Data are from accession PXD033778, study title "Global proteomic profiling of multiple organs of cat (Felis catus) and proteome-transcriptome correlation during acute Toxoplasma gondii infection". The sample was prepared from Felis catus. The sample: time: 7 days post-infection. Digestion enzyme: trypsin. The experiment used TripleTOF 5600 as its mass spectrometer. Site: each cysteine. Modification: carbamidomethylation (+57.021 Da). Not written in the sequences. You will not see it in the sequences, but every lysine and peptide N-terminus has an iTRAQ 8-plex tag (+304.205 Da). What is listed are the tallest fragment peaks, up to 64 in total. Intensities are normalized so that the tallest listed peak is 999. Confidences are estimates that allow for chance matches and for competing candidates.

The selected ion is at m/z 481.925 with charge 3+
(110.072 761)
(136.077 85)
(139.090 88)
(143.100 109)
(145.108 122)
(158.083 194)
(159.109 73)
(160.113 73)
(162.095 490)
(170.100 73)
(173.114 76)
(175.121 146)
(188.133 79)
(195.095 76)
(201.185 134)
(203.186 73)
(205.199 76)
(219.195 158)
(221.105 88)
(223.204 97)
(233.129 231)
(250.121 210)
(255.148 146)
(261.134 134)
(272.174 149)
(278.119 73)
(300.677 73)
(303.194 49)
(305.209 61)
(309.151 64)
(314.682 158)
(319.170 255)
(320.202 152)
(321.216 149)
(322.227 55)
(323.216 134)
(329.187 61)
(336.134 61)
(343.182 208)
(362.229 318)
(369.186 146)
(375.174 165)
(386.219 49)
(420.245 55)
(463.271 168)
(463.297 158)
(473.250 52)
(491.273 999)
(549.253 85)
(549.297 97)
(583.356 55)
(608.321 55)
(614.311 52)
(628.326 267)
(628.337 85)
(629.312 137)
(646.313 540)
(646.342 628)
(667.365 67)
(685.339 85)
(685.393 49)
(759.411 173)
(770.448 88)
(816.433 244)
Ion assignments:
mz,ion
175.121,y(1)
272.174,y(2)
386.219,y(3)
646.342,y(5)
759.411,y(6)
816.433,y(7)
362.229,b(1)
491.273,b(2)
628.337,b(3)
343.182,b(4) 2+
255.148,y(2)-NH3
369.186,y(3)-NH3
629.312,y(5)-NH3
110.072,H immonium
136.077,Y immonium
Putative IDs:
- GEHGLPYNPR, 0.99
Mods: only the fixed ones; Formula: C57[13C]7H98N19[15N]O18; Matched intensity: 41%; Bond coverage: 8 of 9; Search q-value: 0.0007; From protein: Gamma-glutamylaminecyclotransferase (GGACT, A0ABI7WN98); Position in protein: 246-255; Species: Felis catus; Precursor neutral mass: 1442.753 Da; Stretches of unproven order: P6-Y7